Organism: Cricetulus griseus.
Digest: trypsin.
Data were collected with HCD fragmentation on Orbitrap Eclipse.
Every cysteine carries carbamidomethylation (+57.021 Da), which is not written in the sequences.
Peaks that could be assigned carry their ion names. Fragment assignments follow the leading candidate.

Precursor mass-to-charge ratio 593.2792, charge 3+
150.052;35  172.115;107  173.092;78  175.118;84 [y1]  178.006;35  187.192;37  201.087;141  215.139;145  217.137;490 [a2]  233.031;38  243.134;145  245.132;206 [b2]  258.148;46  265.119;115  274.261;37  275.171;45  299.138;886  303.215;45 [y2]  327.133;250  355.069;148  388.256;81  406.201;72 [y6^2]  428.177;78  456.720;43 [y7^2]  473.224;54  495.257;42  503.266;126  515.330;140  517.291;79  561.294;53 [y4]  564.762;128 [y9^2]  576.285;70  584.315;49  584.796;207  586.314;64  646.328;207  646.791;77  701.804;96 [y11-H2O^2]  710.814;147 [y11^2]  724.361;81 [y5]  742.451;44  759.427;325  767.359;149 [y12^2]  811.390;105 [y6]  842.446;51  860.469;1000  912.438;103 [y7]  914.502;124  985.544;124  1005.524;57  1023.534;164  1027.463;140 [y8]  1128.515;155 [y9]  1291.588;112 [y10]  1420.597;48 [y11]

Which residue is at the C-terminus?
Arginine, i.e. R.

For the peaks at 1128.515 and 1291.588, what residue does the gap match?
The spacing comes out at 163.073. That corresponds to tyrosine (Y), residue mass 163.063.

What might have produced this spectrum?
1) MLLEYTDTSYEEKR | 99%
Further peaks fit a co-eluting peptide: YYTLEEIQK (2+), giving y2 275.171, b2 327.133, y3 388.256, y6 759.427, y7 860.469, y8 1023.534